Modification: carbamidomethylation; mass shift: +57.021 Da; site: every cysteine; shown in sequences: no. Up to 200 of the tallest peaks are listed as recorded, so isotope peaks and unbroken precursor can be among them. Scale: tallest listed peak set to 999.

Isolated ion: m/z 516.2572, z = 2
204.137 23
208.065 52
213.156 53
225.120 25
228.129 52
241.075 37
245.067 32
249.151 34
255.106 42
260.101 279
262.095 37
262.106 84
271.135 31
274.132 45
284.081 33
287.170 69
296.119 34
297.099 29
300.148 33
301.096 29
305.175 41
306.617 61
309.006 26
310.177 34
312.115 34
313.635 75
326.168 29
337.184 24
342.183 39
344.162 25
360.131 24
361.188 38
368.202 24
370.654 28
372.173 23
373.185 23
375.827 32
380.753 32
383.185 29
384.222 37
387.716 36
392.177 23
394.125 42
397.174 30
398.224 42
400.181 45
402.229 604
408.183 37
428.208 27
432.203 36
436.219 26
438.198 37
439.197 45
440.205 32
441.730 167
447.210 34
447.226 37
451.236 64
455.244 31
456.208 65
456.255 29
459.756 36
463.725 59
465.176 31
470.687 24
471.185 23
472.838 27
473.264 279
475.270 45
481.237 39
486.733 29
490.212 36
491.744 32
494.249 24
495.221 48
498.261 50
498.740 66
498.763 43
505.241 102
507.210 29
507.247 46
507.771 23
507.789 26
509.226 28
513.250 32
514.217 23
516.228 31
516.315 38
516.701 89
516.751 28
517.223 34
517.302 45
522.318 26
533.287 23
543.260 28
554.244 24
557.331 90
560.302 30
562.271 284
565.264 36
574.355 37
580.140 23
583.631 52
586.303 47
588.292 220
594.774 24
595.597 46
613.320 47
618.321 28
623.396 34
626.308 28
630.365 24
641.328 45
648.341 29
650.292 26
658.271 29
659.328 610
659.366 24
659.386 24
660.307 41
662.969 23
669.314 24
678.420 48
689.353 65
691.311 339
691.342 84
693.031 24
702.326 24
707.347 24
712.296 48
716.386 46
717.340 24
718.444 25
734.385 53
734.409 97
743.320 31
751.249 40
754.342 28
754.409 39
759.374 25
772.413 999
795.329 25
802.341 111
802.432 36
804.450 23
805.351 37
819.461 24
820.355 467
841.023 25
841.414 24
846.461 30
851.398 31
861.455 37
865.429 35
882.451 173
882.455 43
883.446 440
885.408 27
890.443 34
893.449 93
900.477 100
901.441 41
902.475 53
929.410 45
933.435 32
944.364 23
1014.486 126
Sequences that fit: {"MQIADAPTGK": 0.99}
Modified residues: none | Monoisotopic mass: 1030.5117 Da | Precursor mass error: -11.5 ppm | Bonds covered: 8 of 9 | Observed mass: 1030.500 Da
Peak labels:
y8	772.413
y7	659.328
y4	402.229
y9-NH3	883.446
b2	260.101
y5	473.264
y6	588.292
y9-H2O++	441.730
y9	900.477
y3-H2O	287.170
y5-H2O++	228.129
parent-H2O++	507.247
y7-H2O	641.328
y9-H2O	882.455
y3	305.175
y8-H2O	754.409
y4-H2O	384.222
internal-QIAD	428.208
b9	885.408
b3	373.185

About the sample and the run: Protease: trypsin.